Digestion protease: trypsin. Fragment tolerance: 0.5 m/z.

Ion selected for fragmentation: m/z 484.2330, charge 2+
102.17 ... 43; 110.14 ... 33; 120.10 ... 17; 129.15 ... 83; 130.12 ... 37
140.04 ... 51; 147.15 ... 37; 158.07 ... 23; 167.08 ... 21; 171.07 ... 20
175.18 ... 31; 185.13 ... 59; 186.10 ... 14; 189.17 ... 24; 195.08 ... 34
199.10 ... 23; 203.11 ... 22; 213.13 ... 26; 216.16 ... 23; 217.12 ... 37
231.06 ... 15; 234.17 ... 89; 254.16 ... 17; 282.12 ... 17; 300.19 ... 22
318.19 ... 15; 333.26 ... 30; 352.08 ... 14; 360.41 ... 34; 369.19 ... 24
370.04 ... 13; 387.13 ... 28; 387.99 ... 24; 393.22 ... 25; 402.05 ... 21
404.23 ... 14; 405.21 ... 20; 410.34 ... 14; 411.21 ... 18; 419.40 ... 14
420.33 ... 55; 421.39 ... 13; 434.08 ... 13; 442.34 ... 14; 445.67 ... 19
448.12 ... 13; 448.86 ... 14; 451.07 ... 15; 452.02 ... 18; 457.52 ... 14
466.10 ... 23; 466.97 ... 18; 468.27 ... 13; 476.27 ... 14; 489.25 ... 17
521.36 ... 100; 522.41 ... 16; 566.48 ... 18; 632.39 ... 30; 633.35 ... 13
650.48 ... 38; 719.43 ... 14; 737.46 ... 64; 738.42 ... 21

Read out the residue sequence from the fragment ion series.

The precursor, m/z 484.2330 with charge state 2+, has neutral mass 966.451 Da.

y series, read from the C-terminus, beginning at water plus a proton (19.018):
y1 147.15: +128.13 = K/Q
y2 234.17: +87.02 = S
y3 333.26: +99.09 = V
y4 420.33: +87.07 = S
y5 521.36: +101.03 = T
y6 650.48: +129.12 = E
y7 737.46: +86.98 = S
MH+ minus the last y ion: 230.00 = a mass that would fit D + D, or E + T, or M + V

b series, read from the N-terminus, beginning at a proton (1.007):
b2 231.06: +230.05 = a mass that would fit D + D, or E + T, or M + V
b3 318.19: +87.13 = S

From these steps alone: <gap 230.05>SETSVS(K/Q).

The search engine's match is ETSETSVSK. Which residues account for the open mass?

230.05 = ET (calculated 230.090)
Total: 966.451 Da calculated, 966.451 Da from the precursor.

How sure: 99%
Peak identities: a1 (102.17) | y1-H2O (129.15) | y1 (147.15) | a2 (203.11) | b2-H2O (213.13) | y2-H2O (216.16) | b2 (231.06) | y2 (234.17) | b3-H2O (300.19) | b3 (318.19) | y3 (333.26) | y4 (420.33) | y4 isotope (421.39) | y5 (521.36) | y5 isotope (522.41) | y6-H2O (632.39) | y6 (650.48) | y7-H2O (719.43) | y7 (737.46) | y7 isotope (738.42)